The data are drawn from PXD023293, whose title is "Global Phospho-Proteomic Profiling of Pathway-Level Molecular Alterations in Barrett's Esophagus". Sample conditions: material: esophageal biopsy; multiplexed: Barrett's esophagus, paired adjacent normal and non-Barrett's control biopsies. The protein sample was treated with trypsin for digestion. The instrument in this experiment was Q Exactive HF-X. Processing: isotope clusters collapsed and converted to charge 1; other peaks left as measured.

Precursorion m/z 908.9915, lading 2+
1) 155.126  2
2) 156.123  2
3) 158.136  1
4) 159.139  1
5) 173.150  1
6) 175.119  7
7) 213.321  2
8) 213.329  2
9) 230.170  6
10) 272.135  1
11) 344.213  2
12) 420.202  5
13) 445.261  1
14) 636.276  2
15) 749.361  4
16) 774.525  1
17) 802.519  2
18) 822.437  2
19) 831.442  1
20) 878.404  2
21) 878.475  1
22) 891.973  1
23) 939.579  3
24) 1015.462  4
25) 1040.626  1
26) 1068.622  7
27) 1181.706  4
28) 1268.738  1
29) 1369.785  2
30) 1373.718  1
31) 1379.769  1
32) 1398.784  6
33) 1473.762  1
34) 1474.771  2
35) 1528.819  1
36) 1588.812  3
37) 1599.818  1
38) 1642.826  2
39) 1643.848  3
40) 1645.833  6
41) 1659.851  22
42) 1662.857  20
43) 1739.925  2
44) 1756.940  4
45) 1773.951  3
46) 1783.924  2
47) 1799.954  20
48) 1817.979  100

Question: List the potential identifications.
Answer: (tmt)-NTK(tmt)HEISEMNR
Probability correct: 99%

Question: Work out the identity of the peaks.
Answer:
175.119 → y1
230.170 → cleaved tag
272.135 → y2-NH3
344.213 → b1
420.202 → y3
445.261 → b2
636.276 → y5
749.361 → y6
774.525 → a3
802.519 → b3
878.404 → y7
939.579 → b4
1015.462 → y8
1040.626 → a5
1068.622 → b5
1181.706 → b6
1268.738 → b7
1379.769 → b8-H2O
1473.762 → y10
1528.819 → b9

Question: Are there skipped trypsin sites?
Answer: 1, namely after K3.

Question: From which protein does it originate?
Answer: Keratin, type II cytoskeletal 5 (KRT5, P13647), residues 381 to 391.